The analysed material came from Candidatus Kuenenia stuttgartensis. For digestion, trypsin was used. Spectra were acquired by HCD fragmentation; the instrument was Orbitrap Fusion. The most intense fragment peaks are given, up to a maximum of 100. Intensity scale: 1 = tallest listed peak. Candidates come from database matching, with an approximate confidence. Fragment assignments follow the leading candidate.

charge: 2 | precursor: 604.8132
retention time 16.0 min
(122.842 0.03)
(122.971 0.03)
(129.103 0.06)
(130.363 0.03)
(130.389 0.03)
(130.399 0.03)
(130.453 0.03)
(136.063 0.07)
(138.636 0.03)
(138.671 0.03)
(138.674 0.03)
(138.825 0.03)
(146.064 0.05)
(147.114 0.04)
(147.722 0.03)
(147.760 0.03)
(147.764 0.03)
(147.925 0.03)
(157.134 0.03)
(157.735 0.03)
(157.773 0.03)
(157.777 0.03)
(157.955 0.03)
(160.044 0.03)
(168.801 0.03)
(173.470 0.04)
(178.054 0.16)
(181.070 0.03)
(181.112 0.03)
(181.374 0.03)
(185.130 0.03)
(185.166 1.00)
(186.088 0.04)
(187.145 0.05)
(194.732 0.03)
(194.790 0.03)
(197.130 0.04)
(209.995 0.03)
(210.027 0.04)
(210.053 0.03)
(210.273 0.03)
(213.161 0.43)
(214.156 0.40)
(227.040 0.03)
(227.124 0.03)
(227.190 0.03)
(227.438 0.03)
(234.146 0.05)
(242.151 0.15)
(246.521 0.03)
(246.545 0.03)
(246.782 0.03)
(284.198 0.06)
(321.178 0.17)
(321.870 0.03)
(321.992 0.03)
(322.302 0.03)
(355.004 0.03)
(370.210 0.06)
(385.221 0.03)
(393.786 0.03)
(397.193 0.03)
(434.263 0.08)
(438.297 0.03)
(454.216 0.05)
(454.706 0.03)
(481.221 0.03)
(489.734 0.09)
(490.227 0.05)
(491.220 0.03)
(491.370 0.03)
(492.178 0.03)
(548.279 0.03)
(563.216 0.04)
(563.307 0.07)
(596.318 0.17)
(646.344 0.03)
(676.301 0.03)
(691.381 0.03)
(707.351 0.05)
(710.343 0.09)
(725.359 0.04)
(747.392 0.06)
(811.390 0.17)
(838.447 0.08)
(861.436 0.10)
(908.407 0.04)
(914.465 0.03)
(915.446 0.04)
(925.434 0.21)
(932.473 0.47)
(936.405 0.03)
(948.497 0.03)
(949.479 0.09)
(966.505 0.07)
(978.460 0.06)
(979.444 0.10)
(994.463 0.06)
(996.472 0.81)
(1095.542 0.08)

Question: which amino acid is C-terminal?
Lysine, symbol K.

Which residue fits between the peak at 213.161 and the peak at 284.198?
The gap equals 71.037 and corresponds to alanine (A), which has a residue mass of 71.037.

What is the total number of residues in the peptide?
A total of 11 residues.

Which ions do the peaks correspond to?
147.114 y1 +K, 234.146 y2 +S, 321.178 y3 +S, 434.263 y4 +I, 563.307 y5 +E, 710.343 y6 +M[Oxidation], 811.390 y7 +T, 925.434 y8 +N, 996.472 y9 +A, 1095.542 y10 +V, 548.279 y10 2+, 213.161 b2 +LV, 284.198 b3 +A, 129.103 y1-H2O, 646.344 y6-CH4SO, 747.392 y7-CH4SO, 397.193 y7-H2O 2+, 861.436 y8-CH4SO, 908.407 y8-NH3, 454.216 y8-H2O 2+, 454.706 y8-NH3 2+, 932.473 y9-CH4SO, 978.460 y9-H2O, 979.444 y9-NH3, 489.734 y9-H2O 2+, 490.227 y9-NH3 2+, 185.166 a2, 186.088 int(AN), 491.220 int(TM[Oxidation]EI), 492.178 int(NTM[Oxidation]E)

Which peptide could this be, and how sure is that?
LVANTM[Oxidation]EISSK
Match confidence: 0.99

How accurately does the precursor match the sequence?
Referenced to the computed m/z of 604.8132, the error is 0.0 ppm.

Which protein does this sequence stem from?
DUF5666 domain-containing protein (kustb0227, Q1PUR1, Kuenenia stuttgartiensis), residues 240 to 250; it is shared, with other genes numbering 1.